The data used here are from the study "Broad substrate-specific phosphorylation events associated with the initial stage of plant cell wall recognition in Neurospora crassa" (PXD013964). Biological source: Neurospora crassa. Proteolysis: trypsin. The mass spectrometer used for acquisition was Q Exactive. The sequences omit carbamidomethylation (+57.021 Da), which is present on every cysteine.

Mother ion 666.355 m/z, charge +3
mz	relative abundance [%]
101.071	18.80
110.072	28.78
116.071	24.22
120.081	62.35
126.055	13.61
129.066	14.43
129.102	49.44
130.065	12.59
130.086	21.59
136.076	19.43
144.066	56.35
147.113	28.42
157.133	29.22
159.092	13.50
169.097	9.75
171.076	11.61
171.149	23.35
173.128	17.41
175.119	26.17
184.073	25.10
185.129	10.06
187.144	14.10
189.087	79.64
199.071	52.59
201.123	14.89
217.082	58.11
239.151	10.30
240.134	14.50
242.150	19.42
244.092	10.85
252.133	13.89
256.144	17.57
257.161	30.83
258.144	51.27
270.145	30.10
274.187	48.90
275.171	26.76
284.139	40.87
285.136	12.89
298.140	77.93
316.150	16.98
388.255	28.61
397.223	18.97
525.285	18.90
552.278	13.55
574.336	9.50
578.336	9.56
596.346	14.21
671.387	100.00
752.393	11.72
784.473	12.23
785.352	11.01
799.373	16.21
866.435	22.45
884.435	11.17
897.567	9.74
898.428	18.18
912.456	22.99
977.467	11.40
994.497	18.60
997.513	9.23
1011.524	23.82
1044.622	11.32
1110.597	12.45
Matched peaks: y1 147.113 | y2 275.171 | y3 388.255 | y4 574.336 | y5 671.387 | y6 784.473 | y8 1044.622 | b2 217.082 | b3 316.150 | y1-H2O 129.102 | y1-NH3 130.086 | y2-H2O 257.161 | y2-NH3 258.144 | b2-H2O 199.071 | b3-H2O 298.140 | a2 189.087 | int. TV-CO 173.128 | int. TV 201.123 | int. LQ 242.150 | int. NE 244.092 | int. PW-CO 256.144 | int. PW 284.139 | int. HF 285.136 | int. IPW 397.223 | int. PWLQ 525.285 | Q immonium 101.071 | H immonium 110.072 | F immonium 120.081 | W immonium 159.092
Ranked matches:
* DTVVNEGTHFLIPWLQK 0.99
Calculated monoisotopic mass: 1996.0418 Da; Bonds covered: 9 of 16; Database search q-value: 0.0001; From protein: Prohibitin (NCU08946, Q1K6R7); Protein positions: 47-63; Precursor neutral mass: 1996.043 Da